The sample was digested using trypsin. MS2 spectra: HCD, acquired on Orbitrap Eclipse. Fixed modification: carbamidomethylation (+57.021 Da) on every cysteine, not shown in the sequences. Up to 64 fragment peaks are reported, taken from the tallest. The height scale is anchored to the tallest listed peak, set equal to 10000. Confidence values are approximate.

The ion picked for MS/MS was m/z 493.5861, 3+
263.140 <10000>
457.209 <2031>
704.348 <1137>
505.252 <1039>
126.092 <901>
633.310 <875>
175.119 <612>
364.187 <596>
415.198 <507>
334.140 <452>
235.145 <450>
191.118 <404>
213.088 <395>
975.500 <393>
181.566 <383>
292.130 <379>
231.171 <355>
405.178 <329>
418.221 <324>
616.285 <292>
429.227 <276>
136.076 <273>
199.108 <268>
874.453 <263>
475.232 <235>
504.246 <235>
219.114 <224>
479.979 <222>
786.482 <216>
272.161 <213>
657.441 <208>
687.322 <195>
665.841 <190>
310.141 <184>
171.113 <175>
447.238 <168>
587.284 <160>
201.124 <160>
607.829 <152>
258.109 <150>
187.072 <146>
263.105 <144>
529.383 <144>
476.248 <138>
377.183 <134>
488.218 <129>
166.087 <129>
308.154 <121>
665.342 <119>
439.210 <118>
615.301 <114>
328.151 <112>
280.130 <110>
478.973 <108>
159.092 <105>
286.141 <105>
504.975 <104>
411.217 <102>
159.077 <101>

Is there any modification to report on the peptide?
Yep: acetylation on K7.

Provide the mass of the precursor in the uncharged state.
Neutral mass = 3 × (m/z − 1.00728) = 1477.736 Da.

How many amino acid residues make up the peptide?
13 residues.

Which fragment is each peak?
y1 +R: 175.119
y3 +GW: 418.221
y4 +S: 505.252
y5 +Q: 633.310
y6 +A: 704.348
y7 +K[+42.0106]: 874.453
y8 +T: 975.500
b2 +FA: 219.114
b3 +D: 334.140
b4 +A: 405.178
b5 +V: 504.246
y5-H2O: 615.301
y5-NH3: 616.285
y5-H2O^2: 308.154
y6-NH3: 687.322
b6-H2O: 587.284
a2: 191.118
a4: 377.183
a5: 476.248
int. ADA: 258.109
int. AVT: 272.161
int. DAV: 286.141
imm(K(ac)-NH3): 126.092
imm(W): 159.092

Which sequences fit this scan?
#1 FADAVTK[+42.0106]AQSGWR | 99%

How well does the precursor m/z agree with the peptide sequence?
Compared with the calculated m/z (493.5844), the error amounts to +3.4 ppm.

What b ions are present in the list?
b2, b3, b4 and b5.

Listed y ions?
y1, y3, y4, y5, y6, y7 and y8.

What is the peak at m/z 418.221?
m/z 418.221 is y3: the last 3 residues (GWR), charge 1+.